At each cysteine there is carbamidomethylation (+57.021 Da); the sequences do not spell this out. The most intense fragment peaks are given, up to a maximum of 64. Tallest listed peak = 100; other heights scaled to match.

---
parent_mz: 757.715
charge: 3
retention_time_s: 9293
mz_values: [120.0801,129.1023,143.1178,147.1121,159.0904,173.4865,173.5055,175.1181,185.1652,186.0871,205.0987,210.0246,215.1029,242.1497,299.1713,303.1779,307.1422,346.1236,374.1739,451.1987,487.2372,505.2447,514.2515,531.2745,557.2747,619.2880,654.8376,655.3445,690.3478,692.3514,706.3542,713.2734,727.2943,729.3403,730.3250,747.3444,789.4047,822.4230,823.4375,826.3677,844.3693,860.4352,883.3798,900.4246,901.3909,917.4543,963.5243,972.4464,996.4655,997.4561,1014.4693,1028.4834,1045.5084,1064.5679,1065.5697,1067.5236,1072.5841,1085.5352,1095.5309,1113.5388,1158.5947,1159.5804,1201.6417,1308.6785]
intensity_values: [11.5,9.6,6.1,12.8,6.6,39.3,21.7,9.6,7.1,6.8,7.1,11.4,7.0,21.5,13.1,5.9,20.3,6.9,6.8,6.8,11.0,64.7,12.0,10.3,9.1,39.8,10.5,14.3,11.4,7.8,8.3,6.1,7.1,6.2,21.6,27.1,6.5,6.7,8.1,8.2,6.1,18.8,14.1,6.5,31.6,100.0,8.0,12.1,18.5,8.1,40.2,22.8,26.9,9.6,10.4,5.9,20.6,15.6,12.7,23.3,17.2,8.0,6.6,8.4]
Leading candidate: TN[+0.9840]ELGDGGVGLVLQGLQNPTCK
How sure: highly likely, 95%
Could also be: n/a
Modified residues: deamidation on N2
Molecular formula: C95H159N27O35S
Share of listed intensity explained: 67%
Cleavages seen: 14 of 21
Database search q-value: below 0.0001
From protein: Ribonuclease inhibitor (Rnh1, Q91VI7)
Location: 60-81
Protein's organism: Mus musculus
Neutral mass: 2270.123 Da
Interpreted peaks:
  147.1121 y1
  307.1422 y2
  505.2447 y4
  619.2880 y5
  747.3444 y6
  374.1739 y6++
  860.4352 y7
  917.4543 y8
  1045.5084 y9
  1158.5947 y10
  963.5243 y19++
  1085.5352 y21++
  346.1236 b3
  844.3693 b9
  901.3909 b10
  1014.4693 b11
  1113.5388 b12
  129.1023 y1-H2O
  487.2372 y4-H2O
  729.3403 y6-H2O
  730.3250 y6-NH3
  900.4246 y8-NH3
  1028.4834 y9-NH3
  514.2515 y9-H2O++
  727.2943 b8-H2O
  826.3677 b9-H2O
  883.3798 b10-H2O
  996.4655 b11-H2O
  997.4561 b11-NH3
  1095.5309 b12-H2O
  186.0871 internal QG
  242.1497 internal LQ
  299.1713 internal LQG

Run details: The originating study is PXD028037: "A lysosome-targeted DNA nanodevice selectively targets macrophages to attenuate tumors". Sample organism: Mus musculus. The protein sample was treated with trypsin for digestion. For these measurements the instrument was Orbitrap Fusion Lumos and fragmentation was done by HCD.